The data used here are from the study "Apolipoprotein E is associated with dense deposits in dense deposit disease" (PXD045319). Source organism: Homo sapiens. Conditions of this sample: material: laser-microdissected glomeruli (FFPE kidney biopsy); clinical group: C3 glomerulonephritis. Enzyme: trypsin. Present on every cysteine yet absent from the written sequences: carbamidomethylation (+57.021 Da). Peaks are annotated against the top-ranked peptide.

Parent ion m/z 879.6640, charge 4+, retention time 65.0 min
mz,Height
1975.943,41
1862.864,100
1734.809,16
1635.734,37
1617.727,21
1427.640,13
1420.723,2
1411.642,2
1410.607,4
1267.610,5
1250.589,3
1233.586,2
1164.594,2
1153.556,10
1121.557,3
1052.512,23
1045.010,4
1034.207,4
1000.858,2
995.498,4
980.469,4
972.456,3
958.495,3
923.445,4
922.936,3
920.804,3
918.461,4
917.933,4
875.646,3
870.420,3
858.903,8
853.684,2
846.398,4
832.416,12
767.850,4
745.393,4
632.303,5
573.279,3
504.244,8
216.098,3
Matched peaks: 216.10 internal-NT; 504.24 y4; 632.30 y5; 745.39 y6; 767.85 b15 2+; 832.42 y7; 858.90 b17-H2O 2+; 922.94 b18-H2O 2+; 923.45 b18-H2O 2+ isotope; 995.50 y8; 1045.01 b20 2+; 1052.51 y9; 1153.56 y10; 1233.59 b12; 1250.59 y11-NH3; 1267.61 y11; 1410.61 y12-NH3; 1427.64 y12; 1617.73 b16-H2O; 1635.73 b16; 1734.81 b17; 1862.86 b18; 1975.94 b19
ID: N[Deamidated]GHSESSGLIHLEGDTVQIICNTGYSLQNNEK 80%
Precursor neutral mass: 3514.627 Da